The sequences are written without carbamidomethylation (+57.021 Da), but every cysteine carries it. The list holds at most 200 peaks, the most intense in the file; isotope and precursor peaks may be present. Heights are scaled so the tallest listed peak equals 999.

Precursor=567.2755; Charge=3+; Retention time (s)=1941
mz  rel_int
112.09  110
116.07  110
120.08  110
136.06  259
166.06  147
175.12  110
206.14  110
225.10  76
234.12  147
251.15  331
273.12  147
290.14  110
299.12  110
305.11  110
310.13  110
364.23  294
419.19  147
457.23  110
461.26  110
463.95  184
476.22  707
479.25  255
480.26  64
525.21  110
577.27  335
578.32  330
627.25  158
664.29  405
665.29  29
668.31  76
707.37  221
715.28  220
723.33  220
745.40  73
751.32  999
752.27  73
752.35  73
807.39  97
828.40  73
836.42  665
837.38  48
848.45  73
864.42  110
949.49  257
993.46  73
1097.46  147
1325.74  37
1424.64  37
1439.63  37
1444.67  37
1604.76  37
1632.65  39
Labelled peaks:
* 175.12 = y1+ +R
* 290.14 = y2+ +D
* 419.19 = y3+ +E
* 476.22 = y4+ +G
* 577.27 = y5+ +T
* 664.29 = y6+ +S
* 751.32 = y7+ +S
* 864.42 = y8+ +I
* 993.46 = y9+ +E
* 251.15 = b2+ +LH
* 364.23 = b3+ +I
* 479.25 = b4+ +D
* 578.32 = b5+ +V
* 707.37 = b6+ +E
* 836.42 = b7+ +E
* 949.49 = b8+ +I
* 273.12 = y2-NH3+
* 461.26 = b4-H2O+
* 480.26 = b4+ iso1
* 665.29 = y6+ iso1
Best hit: LHIDVEEISSTGEDR
Chance of being right: 0.99
Modifications: none
Calculated monoisotopic mass: 1698.8061 Da
Error: -0.8 ppm
Matched intensity: 63%
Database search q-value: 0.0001

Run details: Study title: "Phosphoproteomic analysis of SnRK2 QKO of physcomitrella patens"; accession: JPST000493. Experimental condition: organism: Physcomitrella patens. Proteolysis was carried out with trypsin. Measurements were performed with TripleTOF 5600 as the instrument.